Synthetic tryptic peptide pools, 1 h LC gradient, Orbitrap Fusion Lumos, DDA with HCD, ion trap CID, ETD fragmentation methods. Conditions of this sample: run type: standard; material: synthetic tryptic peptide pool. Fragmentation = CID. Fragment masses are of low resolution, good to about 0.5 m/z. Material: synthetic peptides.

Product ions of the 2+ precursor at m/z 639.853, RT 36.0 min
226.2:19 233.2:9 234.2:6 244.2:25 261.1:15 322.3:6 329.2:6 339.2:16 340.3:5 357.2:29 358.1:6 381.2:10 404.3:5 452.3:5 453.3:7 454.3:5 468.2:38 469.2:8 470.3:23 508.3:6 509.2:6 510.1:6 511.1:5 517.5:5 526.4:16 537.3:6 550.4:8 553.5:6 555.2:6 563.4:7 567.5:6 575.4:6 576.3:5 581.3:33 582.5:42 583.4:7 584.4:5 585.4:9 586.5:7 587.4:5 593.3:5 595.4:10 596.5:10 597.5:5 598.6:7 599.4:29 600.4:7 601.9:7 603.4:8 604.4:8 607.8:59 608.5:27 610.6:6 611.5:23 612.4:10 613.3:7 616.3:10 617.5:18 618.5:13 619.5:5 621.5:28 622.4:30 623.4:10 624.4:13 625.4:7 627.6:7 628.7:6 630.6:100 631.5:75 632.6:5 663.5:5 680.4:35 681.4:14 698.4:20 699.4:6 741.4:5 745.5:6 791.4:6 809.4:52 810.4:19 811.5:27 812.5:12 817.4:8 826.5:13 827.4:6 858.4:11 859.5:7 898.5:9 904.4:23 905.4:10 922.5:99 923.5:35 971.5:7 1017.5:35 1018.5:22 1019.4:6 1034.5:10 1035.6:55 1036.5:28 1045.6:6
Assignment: DKILEVLSM[Oxidation]SK
Reliability: 99%
Modifications: oxidation on M9
Theoretical neutral mass: 1277.6901 Da
Explained intensity: 52%
Cleavages seen: 9 of 10
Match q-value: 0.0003
Neutral mass: 1277.691 Da
Cleavage: one end was not made by the enzyme
Order not fixed by the main ion series: S10-K11
Identified fragments:
- 234.2: y2
- 381.2: y3
- 468.2: y4
- 581.3: y5
- 680.4: y6
- 809.4: y7
- 922.5: y8
- 1035.6: y9
- 582.5: y10++
- 244.2: b2
- 357.2: b3
- 470.3: b4
- 599.4: b5
- 698.4: b6
- 811.5: b7
- 898.5: b8
- 1045.6: b9
- 563.4: y5-H2O
- 791.4: y7-H2O
- 226.2: b2-H2O
- 339.2: b3-H2O
- 452.3: b4-H2O
- 453.3: b4-NH3
- 329.2: a3
- 630.6: prec-H2O++
- 358.1: b3 iso1
- 469.2: y4 iso1
- 600.4: b5 iso1
- 699.4: b6 iso1
- 810.4: y7 iso1
- 812.5: b7 iso1
- 923.5: y8 iso1
- 1036.5: y9 iso1